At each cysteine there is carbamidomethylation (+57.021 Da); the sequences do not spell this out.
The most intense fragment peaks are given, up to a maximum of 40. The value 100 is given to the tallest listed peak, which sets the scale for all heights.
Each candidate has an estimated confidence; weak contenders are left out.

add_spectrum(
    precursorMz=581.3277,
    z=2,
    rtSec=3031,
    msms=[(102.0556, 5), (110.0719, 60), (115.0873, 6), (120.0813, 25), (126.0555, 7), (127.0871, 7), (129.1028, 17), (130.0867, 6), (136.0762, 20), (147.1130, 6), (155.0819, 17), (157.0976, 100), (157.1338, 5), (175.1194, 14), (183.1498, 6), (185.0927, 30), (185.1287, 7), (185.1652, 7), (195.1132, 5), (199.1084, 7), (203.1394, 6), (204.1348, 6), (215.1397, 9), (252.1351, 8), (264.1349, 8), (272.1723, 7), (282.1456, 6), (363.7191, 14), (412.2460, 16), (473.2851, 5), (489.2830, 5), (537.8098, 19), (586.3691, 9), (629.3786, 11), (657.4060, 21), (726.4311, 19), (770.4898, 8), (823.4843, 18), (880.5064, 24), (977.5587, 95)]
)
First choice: SPPGPPPLFPR, 99%
Modified residues: none; Calculated monoisotopic mass: 1160.6342 Da; Mass error: +5.7 ppm; Share of listed intensity explained: 67%; Species: Equus caballus; Neutral mass: 1160.641 Da
Peaks accounted for: 157.0976 is a2, 977.5587 is y9, 185.0927 is b2, 120.0813 is immonium F, 880.5064 is y8, 726.4311 is y6, 537.8098 is y10^2, 823.4843 is y7, 155.0819 is internal PG, 412.2460 is y7^2, 175.1194 is y1, 363.7191 is y6^2, 629.3786 is y5, 264.1349 is b3-18, 252.1351 is internal PPG, 272.1723 is y2, 127.0871 is internal PG-28, 282.1456 is b3, 489.2830 is y9^2, 195.1132 is internal PP

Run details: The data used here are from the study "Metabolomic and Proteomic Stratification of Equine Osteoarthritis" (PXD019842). Organism(s): Equus caballus. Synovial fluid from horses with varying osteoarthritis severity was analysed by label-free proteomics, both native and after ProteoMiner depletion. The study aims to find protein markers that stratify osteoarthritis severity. Sample conditions: material: synovial fluid; extract: ProteoMiner depleted. Proteolysis was carried out with trypsin. The data come from Q Exactive.